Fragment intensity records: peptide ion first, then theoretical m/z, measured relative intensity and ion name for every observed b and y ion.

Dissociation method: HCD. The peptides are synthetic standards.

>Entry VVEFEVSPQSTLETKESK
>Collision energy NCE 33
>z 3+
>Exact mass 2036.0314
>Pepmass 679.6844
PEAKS
147.113; 70 y1
199.144; 779 b2
234.145; 200 y2
328.187; 210 b3
363.187; 100 y3
468.256; 30 y8(2+)
475.255; 30 b4
491.282; 110 y4
511.772; 10 y9(2+)
575.801; 50 y10(2+)
592.330; 260 y5
604.298; 40 b5
624.328; 999 y11(2+)
667.844; 500 y12(2+)
703.366; 80 b6
717.378; 120 y13(2+)
721.373; 240 y6
781.899; 80 y14(2+)
790.398; 20 b7
834.457; 180 y7
837.933; 10 b15(2+)
855.433; 120 y15(2+)
919.955; 70 y16(2+)
935.504; 200 y8
969.489; 50 y17(2+)
1015.509; 30 b9
1022.536; 529 y9
1102.542; 50 b10
1150.595; 100 y10
1247.648; 839 y11
1316.673; 40 b12
1334.680; 420 y12
1433.748; 110 y13
1562.791; 30 y14
//

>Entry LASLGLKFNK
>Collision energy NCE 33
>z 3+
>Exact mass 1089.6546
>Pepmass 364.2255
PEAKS
131.081; 190 y2(2+)
147.113; 210 y1
185.128; 130 b2
261.156; 260 y2
268.663; 20 y4(2+)
272.160; 40 b3
325.205; 20 y5(2+)
353.716; 200 y6(2+)
408.224; 529 y3
410.258; 260 y7(2+)
442.266; 20 b5
453.774; 200 y8(2+)
489.293; 90 y9(2+)
536.319; 310 y4
649.403; 120 y5
706.425; 999 y6
819.509; 160 y7
906.541; 50 y8
//

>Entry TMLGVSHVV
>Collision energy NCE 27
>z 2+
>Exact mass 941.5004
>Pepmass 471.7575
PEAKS
118.086; 30 y1
217.155; 10 y2
233.095; 719 b2
346.180; 70 b3
354.214; 100 y3
355.713; 90 y7(2+)
363.684; 10 b7(2+)
403.201; 20 b4
421.234; 20 y8(2+)
441.246; 140 y4
540.314; 70 y5
597.336; 649 y6
710.420; 999 y7
726.360; 20 b7
841.460; 40 y8
//

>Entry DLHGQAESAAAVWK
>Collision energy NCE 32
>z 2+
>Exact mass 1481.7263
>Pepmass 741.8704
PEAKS
147.113; 290 y1
229.118; 10 b2
333.192; 999 y2
366.177; 659 b3
419.688; 20 b8(2+)
423.199; 180 b4
432.261; 180 y3
455.207; 90 b9(2+)
490.725; 120 b10(2+)
503.298; 130 y4
526.244; 50 b11(2+)
551.257; 190 b5
574.335; 90 y5
622.294; 130 b6
627.815; 559 y12(2+)
645.372; 40 y6
684.357; 50 y13(2+)
732.404; 90 y7
751.337; 120 b7
838.369; 70 b8
861.446; 80 y8
909.406; 120 b9
932.484; 150 y9
980.443; 230 b10
1051.480; 350 b11
1060.542; 60 y10
1117.564; 310 y11
1150.549; 190 b12
1254.623; 20 y12
1336.628; 10 b13
//

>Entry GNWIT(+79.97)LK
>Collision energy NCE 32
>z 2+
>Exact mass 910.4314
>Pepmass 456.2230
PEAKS
147.113; 809 y1
172.072; 999 b2
260.197; 709 y2
358.151; 290 b3
441.211; 410 y3
554.295; 470 y4
740.374; 819 y5
//

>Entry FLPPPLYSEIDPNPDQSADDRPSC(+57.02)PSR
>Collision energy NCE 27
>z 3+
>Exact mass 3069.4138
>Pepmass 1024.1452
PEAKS
261.160; 166 b2
430.214; 83 y7(2+)
487.727; 83 y8(2+)
688.305; 166 y12(2+)
899.892; 999 y16(2+)
1121.985; 166 y20(2+)
1203.517; 83 y21(2+)
1308.585; 250 y23(2+)
1357.112; 250 y24(2+)
1405.638; 166 y25(2+)
//

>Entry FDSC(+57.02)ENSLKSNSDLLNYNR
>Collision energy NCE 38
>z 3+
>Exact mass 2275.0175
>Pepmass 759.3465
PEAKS
175.119; 380 y1
263.103; 679 b2
289.162; 140 y2
350.135; 120 b3
452.225; 290 y3
566.268; 759 y4
639.208; 40 b5
662.336; 210 y11(2+)
679.352; 699 y5
792.436; 849 y6
907.463; 220 y7
994.495; 250 y8
1108.538; 340 y9
1195.570; 999 y10
1323.665; 390 y11
1436.749; 70 y12
1523.781; 70 y13
//

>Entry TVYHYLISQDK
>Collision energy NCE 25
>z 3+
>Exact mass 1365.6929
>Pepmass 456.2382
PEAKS
147.113; 30 y1
201.123; 160 b2
239.119; 10 y4(2+)
262.140; 50 y2
295.661; 10 y5(2+)
332.658; 10 b5(2+)
389.200; 10 b6(2+)
390.198; 20 y3
477.230; 290 y4
501.246; 40 b4
502.264; 260 y8(2+)
583.796; 999 y9(2+)
590.314; 220 y5
633.330; 210 y10(2+)
664.309; 60 b5
703.398; 130 y6
777.393; 80 b6
866.462; 330 y7
1003.521; 20 y8
//